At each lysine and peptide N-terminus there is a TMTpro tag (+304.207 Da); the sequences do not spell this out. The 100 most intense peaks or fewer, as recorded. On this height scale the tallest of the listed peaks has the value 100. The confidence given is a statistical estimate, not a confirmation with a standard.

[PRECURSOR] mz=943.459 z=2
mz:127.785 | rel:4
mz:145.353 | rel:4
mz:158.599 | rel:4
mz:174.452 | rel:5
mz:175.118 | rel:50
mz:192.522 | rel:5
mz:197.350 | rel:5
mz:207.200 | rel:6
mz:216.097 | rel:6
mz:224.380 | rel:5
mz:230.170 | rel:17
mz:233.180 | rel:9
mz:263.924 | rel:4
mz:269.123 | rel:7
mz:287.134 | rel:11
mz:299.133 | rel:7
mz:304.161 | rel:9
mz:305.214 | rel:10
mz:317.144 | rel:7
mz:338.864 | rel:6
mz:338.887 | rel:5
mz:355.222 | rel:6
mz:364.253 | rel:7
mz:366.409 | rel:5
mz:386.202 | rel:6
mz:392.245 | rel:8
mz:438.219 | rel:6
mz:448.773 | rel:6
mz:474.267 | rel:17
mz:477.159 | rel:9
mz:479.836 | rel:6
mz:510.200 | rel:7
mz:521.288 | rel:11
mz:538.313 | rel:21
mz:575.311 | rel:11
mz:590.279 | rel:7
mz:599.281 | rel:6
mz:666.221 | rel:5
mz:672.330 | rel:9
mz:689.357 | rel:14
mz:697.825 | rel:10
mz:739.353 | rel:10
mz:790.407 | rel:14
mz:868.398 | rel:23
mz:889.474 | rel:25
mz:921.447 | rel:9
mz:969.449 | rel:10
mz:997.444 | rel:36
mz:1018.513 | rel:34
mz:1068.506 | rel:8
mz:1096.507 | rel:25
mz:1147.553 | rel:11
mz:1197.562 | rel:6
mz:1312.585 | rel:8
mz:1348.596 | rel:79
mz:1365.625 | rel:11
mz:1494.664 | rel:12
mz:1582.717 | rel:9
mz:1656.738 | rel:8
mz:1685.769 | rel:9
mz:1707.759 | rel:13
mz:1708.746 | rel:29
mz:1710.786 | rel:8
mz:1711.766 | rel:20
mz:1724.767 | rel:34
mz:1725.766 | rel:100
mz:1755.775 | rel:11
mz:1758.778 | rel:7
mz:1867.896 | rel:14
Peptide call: SEW(diox)EEVTNTAVER (fairly high, 90%)
Mods: dioxidation on W3
Calculated mass: 1884.9026 Da
Intensity explained: 52%
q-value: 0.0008
Organism: Mus musculus
Precursor neutral mass: 1884.903 Da
Interpreted peaks: y1 = 175.118, int(TN) = 216.097, y2-NH3 = 287.134, int(TNT-H2O) = 299.133, y2 = 304.161, whole tag = 305.214, int(TNT) = 317.144, a1 = 364.253, y3-NH3 = 386.202, b1 = 392.245, y4 = 474.267, int(EW(diox)E) = 477.159, b2 = 521.288, y5 = 575.311, y6-NH3 = 672.330, y6 = 689.357, b3 = 739.353, y7 = 790.407, b4 = 868.398, y8 = 889.474, a5 = 969.449, b5 = 997.444, y9 = 1018.513, b6 = 1096.507, y10 = 1147.553, b7 = 1197.562, y11-NH3 = 1348.596, y11 = 1365.625, y12 = 1494.664

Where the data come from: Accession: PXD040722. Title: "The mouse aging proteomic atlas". The sample was sourced from Mus musculus. Conditions of this sample: strain: C57BL/6J; genotype: wild type; mixed in run: ages 6, 15, 24 and 30 months. The proteins underwent trypsin digestion. MS instrument: Orbitrap Fusion Lumos.